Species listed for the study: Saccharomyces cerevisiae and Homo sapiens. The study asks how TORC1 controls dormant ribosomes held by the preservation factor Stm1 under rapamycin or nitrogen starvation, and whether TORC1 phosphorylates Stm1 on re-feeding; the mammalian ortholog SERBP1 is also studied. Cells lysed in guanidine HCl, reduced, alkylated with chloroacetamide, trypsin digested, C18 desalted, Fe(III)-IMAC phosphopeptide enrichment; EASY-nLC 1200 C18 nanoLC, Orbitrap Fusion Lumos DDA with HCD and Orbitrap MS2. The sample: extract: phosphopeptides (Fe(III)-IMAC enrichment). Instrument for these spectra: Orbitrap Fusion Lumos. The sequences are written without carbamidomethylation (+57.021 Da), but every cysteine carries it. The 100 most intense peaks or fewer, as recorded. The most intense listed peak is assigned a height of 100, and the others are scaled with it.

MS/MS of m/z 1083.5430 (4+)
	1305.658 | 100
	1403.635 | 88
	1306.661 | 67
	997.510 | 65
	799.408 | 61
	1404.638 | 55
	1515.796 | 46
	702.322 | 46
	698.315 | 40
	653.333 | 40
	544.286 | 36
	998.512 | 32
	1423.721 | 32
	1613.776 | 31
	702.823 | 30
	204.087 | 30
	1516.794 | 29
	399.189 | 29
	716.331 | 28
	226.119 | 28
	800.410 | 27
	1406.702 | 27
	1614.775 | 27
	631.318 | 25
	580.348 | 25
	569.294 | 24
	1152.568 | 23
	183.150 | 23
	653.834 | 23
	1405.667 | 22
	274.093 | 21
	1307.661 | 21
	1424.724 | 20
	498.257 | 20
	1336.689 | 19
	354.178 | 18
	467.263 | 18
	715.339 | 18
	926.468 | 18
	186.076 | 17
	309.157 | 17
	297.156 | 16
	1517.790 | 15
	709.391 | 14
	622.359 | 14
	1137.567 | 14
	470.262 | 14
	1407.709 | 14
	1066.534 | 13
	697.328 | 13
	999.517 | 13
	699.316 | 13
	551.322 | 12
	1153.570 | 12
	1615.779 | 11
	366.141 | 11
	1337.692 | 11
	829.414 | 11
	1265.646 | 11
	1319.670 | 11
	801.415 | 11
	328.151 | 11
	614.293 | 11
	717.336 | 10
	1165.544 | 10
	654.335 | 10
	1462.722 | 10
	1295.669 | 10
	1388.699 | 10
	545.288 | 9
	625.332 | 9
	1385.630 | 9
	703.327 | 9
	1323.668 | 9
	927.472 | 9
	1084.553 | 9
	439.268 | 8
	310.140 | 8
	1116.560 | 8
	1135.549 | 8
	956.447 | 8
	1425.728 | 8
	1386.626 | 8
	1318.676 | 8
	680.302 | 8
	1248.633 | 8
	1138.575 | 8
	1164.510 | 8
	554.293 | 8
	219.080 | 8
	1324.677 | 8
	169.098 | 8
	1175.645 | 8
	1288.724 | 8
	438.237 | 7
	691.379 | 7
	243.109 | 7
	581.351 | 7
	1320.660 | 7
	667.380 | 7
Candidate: QNSIGNTPSGPVLASPQAGIIPTEAVAM(ox)PIPAAS(ph)PTPASPASNR
Confidence in the match: confident
Formula: C183H301N52O65PS
Calculated mass: 4330.1305 Da
Share of listed intensity explained: 80%
Backbone bonds with an ion: 15 of 43
Stretches of unproven order: Q1-N2, S3-N6, P8-G10, P11-V12, P16-M28, P29-I30, P31-A33, P35-T36, P37-A38, P40-R44
Peak assignments:
- 169.098: PA internal
- 219.080: AM(ox) internal
- 226.119: PQ internal
- 243.109: b2
- 297.156: PQA internal
- 310.140: PTE-H2O internal
- 328.151: PTE internal
- 354.178: PQAG internal
- 399.189: PTEA internal
- 438.237: PSGPV internal
- 467.263: PQAGI internal
- 498.257: PTEAV internal
- 544.286: y5
- 545.288: y5 M+1
- 551.322: PSGPVL internal
- 569.294: PTEAVA internal
- 580.348: PQAGII internal
- 581.351: PQAGII internal M+1
- 614.293: b6
- 631.318: y6
- 653.333: y14-H3PO4++
- 653.834: y14-H3PO4++ M+1
- 654.335: y14-H3PO4++ M+2
- 697.328: b7-H2O
- 698.315: b7-NH3
- 699.316: b7-NH3 M+1
- 702.322: y14++
- 702.823: y14++ M+1
- 703.327: y14++ M+2
- 715.339: b7
- 799.408: y8
- 800.410: y8 M+1
- 801.415: y8 M+2
- 956.447: b10
- 997.510: y10
- 998.512: y10 M+1
- 999.517: y10 M+2
- 1066.534: y11-H3PO4
- 1135.549: b12-NH3
- 1137.567: y12-H3PO4
- 1138.575: y12-H3PO4 M+1
- 1152.568: b12
- 1153.570: b12 M+1
- 1164.510: y11
- 1248.633: b13-NH3
- 1265.646: b13
- 1305.658: y14-H3PO4
- 1306.661: y14-H3PO4 M+1
- 1307.661: y14-H3PO4 M+2
- 1318.676: b14-H2O
- 1319.670: b14-NH3
- 1320.660: b14-NH3 M+1
- 1336.689: b14
- 1337.692: b14 M+1
- 1385.630: y14-H2O
- 1386.626: y14-H2O M+1
- 1403.635: y14
- 1404.638: y14 M+1
- 1406.702: b15-NH3
- 1407.709: b15-NH3 M+1
- 1423.721: b15
- 1424.724: b15 M+1
- 1425.728: b15 M+2
- 1515.796: y16-H3PO4
- 1516.794: y16-H3PO4 M+1
- 1517.790: y16-H3PO4 M+2
- 1613.776: y16
- 1614.775: y16 M+1
- 1615.779: y16 M+2